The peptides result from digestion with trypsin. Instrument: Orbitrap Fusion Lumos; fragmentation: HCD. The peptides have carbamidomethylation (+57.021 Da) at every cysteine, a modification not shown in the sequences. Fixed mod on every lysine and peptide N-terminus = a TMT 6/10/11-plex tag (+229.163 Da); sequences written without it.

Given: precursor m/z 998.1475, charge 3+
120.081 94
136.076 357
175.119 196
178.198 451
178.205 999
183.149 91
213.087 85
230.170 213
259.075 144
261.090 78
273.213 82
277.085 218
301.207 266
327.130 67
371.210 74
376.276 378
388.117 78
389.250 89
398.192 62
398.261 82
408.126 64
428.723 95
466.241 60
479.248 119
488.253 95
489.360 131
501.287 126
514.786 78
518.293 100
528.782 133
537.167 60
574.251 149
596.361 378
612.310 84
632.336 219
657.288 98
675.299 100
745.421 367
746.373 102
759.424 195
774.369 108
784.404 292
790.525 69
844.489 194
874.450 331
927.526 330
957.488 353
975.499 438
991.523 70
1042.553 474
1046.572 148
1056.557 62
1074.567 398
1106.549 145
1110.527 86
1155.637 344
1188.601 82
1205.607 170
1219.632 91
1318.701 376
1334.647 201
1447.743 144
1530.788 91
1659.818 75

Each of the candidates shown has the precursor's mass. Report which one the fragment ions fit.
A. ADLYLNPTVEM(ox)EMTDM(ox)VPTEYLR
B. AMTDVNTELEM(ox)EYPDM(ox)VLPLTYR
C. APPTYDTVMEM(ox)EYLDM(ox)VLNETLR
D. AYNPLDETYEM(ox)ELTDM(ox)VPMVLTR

C.

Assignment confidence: 99%
Assigned peaks: 136.076 [immonium Y], 175.119 [y1+], 230.170 [cleaved tag], 259.075 [EM(ox)-H2O internal], 261.090 [ME internal], 273.213 [a1+], 277.085 [EM(ox) internal], 301.207 [b1+], 389.250 [y3+], 398.261 [b2+], 408.126 [MEM(ox) internal], 518.293 [y4+], 537.167 [MEM(ox)E internal], 574.251 [PPTYD internal], 596.361 [b4+], 632.336 [y5+], 675.299 [PPTYDT internal], 745.421 [y6+], 759.424 [b5+], 844.489 [y7+], 874.450 [b6+], 927.526 [y8-CH4SO+], 957.488 [b7-H2O+], 975.499 [b7+], 991.523 [y8+], 1042.553 [y9-CH4SO+], 1046.572 [a8+], 1056.557 [b8-H2O+], 1074.567 [b8+], 1106.549 [y9+], 1155.637 [y10-CH4SO+], 1205.607 [b9+], 1219.632 [y10+], 1318.701 [y11-CH4SO+], 1334.647 [b10+], 1447.743 [y12-CH4SO+]